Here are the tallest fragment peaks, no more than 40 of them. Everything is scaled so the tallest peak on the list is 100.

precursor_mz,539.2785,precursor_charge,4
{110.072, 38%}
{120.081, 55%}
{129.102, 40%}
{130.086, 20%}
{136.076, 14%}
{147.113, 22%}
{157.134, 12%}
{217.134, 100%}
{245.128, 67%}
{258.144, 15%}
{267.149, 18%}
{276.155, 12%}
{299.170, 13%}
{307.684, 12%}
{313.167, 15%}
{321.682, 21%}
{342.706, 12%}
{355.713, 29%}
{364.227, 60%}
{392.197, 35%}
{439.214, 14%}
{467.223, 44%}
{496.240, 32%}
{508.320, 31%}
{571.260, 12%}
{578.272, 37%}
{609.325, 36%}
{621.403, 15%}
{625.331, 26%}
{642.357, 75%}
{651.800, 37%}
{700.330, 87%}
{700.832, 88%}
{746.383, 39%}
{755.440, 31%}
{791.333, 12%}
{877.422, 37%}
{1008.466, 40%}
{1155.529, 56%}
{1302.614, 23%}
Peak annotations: 147.113 = y1 +K, 276.155 = y2 +E, 496.240 = y4 +GY, 609.325 = y5 +L, 746.383 = y6 +H, 877.422 = y7 +M, 1008.466 = y8 +M, 1155.529 = y9 +F, 578.272 = y9^2, 651.800 = y10^2 +F, 700.330 = y11^2 +P, 467.223 = y11^3, 129.102 = b2^2 +KK, 642.357 = b6, 321.682 = b6^2, 755.440 = b7 +L, 130.086 = y1-17, 258.144 = y2-18, 625.331 = b6-17, 313.167 = b6-17^2, 217.134 = int(PF-28), 245.128 = int(PF), 392.197 = int(PFF), 439.214 = int(MHLG), 791.333 = int(PFFMMH), 110.072 = imm H, 120.081 = imm F, 136.076 = imm Y, 700.832 = y11^2 isotope
Candidate sequences:
  KKAQDALPFFMMHLGYEK (confidence 99%)
PTMs: none | Theoretical neutral mass: 2153.0802 Da | Matched intensity: 83% | Source protein: Cytoskeleton-associated protein 5 (CKAP5, Q14008) | Taxon: Homo sapiens | Observed mass: 2153.085 Da | Order not shown by the fragments: A3-A6, G15-Y16

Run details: The material is from Homo sapiens. Sample conditions: extract: whole proteome; method: triplex SILAC (light/medium/heavy), basic reversed-phase fractionation, Q Exactive; silac mix: light DMSO, medium lenalidomide 1 uM, heavy lenalidomide 10 uM; fraction: 07. Cleaved with trypsin. The fragments were produced by HCD.